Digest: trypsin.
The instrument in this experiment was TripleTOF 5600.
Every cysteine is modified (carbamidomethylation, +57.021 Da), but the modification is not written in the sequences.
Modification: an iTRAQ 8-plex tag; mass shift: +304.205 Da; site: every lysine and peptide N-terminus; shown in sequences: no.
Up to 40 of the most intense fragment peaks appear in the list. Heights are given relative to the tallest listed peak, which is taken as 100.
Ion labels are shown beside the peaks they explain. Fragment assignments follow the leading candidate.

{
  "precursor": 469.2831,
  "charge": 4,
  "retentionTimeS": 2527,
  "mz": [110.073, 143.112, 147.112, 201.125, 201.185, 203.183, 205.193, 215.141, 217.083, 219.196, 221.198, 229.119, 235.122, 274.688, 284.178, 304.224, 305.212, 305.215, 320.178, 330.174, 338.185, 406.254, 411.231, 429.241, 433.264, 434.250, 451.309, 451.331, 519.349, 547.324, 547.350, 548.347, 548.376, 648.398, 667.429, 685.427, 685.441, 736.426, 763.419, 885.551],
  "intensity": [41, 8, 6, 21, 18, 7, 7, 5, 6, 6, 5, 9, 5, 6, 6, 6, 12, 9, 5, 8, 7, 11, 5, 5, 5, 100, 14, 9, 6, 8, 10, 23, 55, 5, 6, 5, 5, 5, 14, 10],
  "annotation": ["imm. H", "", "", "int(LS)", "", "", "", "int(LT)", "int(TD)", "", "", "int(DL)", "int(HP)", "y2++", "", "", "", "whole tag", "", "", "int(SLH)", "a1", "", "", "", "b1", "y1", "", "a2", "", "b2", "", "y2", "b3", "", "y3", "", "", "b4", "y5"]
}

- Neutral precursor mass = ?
  It is 1873.103 Da, since (m/z − 1.00728) × 4 gives that value.

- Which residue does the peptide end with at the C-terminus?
  Lysine, i.e. K.

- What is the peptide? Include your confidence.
  ELTDLLSLHPK, probability 99%

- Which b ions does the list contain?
  b1, b2, b3 and b4.

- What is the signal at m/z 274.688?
  m/z 274.688 = y2++; the last 2 residues (PK), charge 2+.